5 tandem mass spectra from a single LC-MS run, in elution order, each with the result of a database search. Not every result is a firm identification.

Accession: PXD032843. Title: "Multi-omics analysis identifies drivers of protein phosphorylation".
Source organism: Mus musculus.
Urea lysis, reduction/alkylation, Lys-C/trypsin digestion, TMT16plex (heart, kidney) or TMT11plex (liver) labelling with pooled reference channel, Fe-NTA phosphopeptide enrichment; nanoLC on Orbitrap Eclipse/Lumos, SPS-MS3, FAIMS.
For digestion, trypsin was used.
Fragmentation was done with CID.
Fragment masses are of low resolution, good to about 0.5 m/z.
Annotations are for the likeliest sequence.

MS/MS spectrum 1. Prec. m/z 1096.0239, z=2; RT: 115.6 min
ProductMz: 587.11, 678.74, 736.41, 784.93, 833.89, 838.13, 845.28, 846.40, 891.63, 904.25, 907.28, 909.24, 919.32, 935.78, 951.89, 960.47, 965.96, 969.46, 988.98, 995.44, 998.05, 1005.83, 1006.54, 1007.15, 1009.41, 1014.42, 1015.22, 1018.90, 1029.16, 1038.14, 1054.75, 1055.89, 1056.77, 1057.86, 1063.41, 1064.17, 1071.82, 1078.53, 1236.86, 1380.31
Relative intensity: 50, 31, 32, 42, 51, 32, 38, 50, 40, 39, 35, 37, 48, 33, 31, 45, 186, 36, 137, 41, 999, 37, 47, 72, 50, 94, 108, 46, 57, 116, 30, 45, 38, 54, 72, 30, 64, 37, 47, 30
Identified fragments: 909.24 (y8) | 833.89 (y16(2+)) | 1014.42 (b8-H3PO4)
Assignment: [TMT6plex]-S[Phospho]QSQASLTGLAFMSPSNR
How sure: 0.30
Lower-ranked matches: [TMT6plex]-SQS[Phospho]QASLTGLAFMSPSNR (0.15); [TMT6plex]-SQSQASLTGLAFMS[Phospho]PSNR (0.15); [TMT6plex]-SQSQAS[Phospho]LTGLAFMSPSNR (0.15)
The peaks do not settle the modification site.

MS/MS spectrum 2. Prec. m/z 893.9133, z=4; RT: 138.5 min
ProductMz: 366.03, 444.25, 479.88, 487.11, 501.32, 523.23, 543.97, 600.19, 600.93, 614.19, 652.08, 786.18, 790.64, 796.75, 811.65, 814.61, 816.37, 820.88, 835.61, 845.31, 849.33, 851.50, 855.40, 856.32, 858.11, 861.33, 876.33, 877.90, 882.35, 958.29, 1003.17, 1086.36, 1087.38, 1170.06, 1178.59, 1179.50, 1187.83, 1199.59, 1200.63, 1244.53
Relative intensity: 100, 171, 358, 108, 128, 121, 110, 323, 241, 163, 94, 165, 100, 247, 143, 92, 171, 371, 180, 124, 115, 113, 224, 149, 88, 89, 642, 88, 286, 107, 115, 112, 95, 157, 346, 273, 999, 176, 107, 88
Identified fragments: 487.11 (y5) | 1003.17 (y9) | 1187.83 (y21(2+)) | 501.32 (b3 +[TMT6plex]-TVA) | 614.19 (b4 +I) | 816.37 (b6 +SD) | 958.29 (b8 +AA) | 479.88 (b8(2+)) | 1086.36 (b9 +Q) | 1199.59 (b10 +L) | 600.19 (b10(2+)) | 1178.59 (b20(2+)) | 1087.38 (b9 iso1) | 1200.63 (b10 iso1)
Assignment: [TMT6plex]-TVAISDAAQLPQDYC[Carbamidomethyl]TT[Phospho]PGGTLFSTT[Phospho]PGGTR
How sure: 0.45
Lower-ranked matches: [TMT6plex]-TVAISDAAQLPQDYC[Carbamidomethyl]T[Phospho]TPGGTLFSTT[Phospho]PGGTR (0.10); [TMT6plex]-TVAISDAAQLPQDYC[Carbamidomethyl]TT[Phospho]PGGTLFS[Phospho]TTPGGTR (0.05); [TMT6plex]-TVAISDAAQLPQDYC[Carbamidomethyl]TT[Phospho]PGGTLFST[Phospho]TPGGTR (0.05)
The peaks do not settle the modification site.

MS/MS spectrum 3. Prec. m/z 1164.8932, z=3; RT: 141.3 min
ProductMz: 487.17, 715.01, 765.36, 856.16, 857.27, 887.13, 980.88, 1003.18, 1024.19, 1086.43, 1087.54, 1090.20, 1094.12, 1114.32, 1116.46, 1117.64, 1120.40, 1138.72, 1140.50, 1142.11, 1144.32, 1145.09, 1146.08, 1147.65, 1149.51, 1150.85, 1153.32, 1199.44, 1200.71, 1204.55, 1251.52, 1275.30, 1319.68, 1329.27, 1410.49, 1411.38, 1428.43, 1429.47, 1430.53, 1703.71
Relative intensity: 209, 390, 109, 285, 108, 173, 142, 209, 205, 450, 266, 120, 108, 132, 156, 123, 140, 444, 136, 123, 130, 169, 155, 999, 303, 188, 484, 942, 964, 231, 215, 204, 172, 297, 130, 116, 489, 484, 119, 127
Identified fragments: 487.17 (y5) | 856.16 (y8 +STT[Phospho]) | 1003.18 (y9 +F) | 1116.46 (y10 +L) | 1428.43 (y14) | 715.01 (y14(2+)) | 765.36 (y15(2+) +T) | 1147.65 (y21(2+)) | 1086.43 (b9) | 1199.44 (b10 +L) | 1138.72 (b20(2+)) | 1410.49 (y14-H2O) | 857.27 (y8 iso1) | 1087.54 (b9 iso1) | 1117.64 (y10 iso1) | 1411.38 (y14-H2O iso1) | 1429.47 (y14 iso1)
Assignment: [TMT6plex]-TVAISDAAQLPQDYC[Carbamidomethyl]TTPGGTLFSTT[Phospho]PGGTR
How sure: 0.55
Lower-ranked matches: [TMT6plex]-TVAISDAAQLPQDYC[Carbamidomethyl]TTPGGTLFS[Phospho]TTPGGTR (0.20); [TMT6plex]-TVAISDAAQLPQDYC[Carbamidomethyl]TTPGGTLFST[Phospho]TPGGTR (0.10)
The peaks do not settle the modification site.
Organism: Mus musculus

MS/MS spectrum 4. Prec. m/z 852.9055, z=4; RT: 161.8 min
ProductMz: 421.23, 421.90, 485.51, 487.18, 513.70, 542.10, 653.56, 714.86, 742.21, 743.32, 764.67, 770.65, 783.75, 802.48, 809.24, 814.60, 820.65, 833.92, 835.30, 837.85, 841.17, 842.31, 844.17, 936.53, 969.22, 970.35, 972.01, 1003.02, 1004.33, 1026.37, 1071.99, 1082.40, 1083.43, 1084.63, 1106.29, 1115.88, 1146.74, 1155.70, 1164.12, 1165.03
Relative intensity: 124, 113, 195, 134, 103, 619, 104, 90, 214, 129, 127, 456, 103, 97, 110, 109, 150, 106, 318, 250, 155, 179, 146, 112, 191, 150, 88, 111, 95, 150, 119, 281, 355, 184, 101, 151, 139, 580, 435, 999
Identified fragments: 487.18 (y5) | 1083.43 (y9) | 1164.12 (y22(2+)) | 742.21 (b6) | 969.22 (b8 +VQ) | 1082.40 (b9 +L) | 743.32 (b6 iso1) | 970.35 (b8 iso1) | 1084.63 (y9 iso1)
Assignment: [TMT6plex]-VALGDGVQLPPGDYSTTPGGTLFS[Phospho]TT[Phospho]PGGTR
How sure: 0.20
Lower-ranked matches: [TMT6plex]-VALGDGVQLPPGDYSTT[Phospho]PGGTLFSTT[Phospho]PGGTR (0.15); [TMT6plex]-VALGDGVQLPPGDYS[Phospho]TTPGGTLFSTT[Phospho]PGGTR (0.10); [TMT6plex]-VALGDGVQLPPGDYSTTPGGTLFST[Phospho]T[Phospho]PGGTR (0.05)
The peaks do not settle the modification site.

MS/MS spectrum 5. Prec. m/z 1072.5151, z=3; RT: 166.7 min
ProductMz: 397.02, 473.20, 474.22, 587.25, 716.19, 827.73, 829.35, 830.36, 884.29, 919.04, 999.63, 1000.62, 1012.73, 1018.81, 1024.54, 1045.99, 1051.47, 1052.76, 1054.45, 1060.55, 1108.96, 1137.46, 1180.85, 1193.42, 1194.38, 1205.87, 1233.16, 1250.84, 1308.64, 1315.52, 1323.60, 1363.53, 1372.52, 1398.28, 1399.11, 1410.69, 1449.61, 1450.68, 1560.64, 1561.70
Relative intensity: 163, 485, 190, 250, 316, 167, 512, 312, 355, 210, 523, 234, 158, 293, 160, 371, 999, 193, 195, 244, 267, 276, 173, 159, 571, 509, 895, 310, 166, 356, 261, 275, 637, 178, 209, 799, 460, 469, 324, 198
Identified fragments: 473.20 (y2 +PK[TMT6plex]) | 587.25 (y3 +N) | 716.19 (y4 +E) | 829.35 (y5 +L) | 999.63 (y7 +GI) | 1449.61 (y11) | 1308.64 (y20(2+)) | 827.73 (b11(2+)) | 884.29 (b12(2+) +I) | 1108.96 (b16(2+)) | 1137.46 (b17(2+) +G) | 1194.38 (b18(2+) +I) | 1250.84 (b19(2+) +L) | 1315.52 (b20(2+) +E) | 1372.52 (b21(2+) +N) | 1024.54 (b15-H3PO4(2+)) | 1323.60 (b21-H3PO4(2+)) | 1363.53 (b21-NH3(2+) or b21-H2O(2+)) | 474.22 (y2 iso1) | 830.36 (y5 iso1) | 1000.62 (y7 iso1)
Assignment: [TMT6plex]-SPWS[Phospho]M[Oxidation]DENLMHISYEAGILENPK[TMT6plex]
How sure: 0.50
Lower-ranked matches: [TMT6plex]-S[Phospho]PWSMDENLM[Oxidation]HISYEAGILENPK[TMT6plex] (0.25); [TMT6plex]-SPWS[Phospho]MDENLM[Oxidation]HISYEAGILENPK[TMT6plex] (0.15)
The peaks do not settle the modification site.
Organism: Mus musculus